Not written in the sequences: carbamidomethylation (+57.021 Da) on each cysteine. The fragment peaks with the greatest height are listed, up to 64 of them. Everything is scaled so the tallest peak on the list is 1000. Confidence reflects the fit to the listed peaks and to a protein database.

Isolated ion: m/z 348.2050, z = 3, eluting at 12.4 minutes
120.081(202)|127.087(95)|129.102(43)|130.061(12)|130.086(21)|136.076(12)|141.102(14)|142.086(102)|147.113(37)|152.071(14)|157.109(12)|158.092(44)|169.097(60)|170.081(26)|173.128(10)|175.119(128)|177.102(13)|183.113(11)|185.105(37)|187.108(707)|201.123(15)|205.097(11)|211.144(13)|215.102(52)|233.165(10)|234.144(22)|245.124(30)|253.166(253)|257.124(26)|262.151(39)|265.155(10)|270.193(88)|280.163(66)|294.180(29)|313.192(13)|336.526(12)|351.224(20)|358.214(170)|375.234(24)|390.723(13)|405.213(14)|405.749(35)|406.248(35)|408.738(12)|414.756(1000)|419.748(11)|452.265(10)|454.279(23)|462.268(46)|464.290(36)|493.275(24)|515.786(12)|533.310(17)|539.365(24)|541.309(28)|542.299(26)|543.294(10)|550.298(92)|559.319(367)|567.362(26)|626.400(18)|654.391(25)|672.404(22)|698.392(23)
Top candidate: DVIRPSLSR
Estimated confidence: confident
Modified residues: none | Calculated monoisotopic mass: 1041.5931 Da | Precursor mass error: +0.1 ppm | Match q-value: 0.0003 | Protein: 5-azacytidine-induced protein 2 (Azi2, Q9QYP6) | Position in protein: 209-217 | Taxon: Mus musculus | Precursor neutral mass: 1041.593 Da
Peak annotations:
- y1-H2O, 157.109
- y1-NH3, 158.092
- int(SL-CO), 173.128
- y1, 175.119
- int(SL-H2O), 183.113
- a2, 187.108
- int(SL), 201.123
- b2, 215.102
- y2-NH3, 245.124
- y2, 262.151
- int(IR), 270.193
- y5++, 280.163
- y6++, 358.214
- y3, 375.234
- y7-H2O++, 405.749
- y7-H2O++ M+1, 406.248
- y7++, 414.756
- int(IRPS), 454.279
- y4, 462.268
- y8++, 464.290
- y5-H2O, 541.309
- y5, 559.319
- y6-NH3, 698.392

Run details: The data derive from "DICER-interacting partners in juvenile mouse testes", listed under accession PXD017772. The sample was sourced from Mus musculus. Sample conditions: material: testis lysate; time: 17-18 days postpartum; treatment: anti-DICER immunoprecipitation; extract: immunoprecipitate, on-bead trypsin digest. The proteins were cleaved with trypsin. Instrument: Q Exactive HF-X (fragmentation by HCD).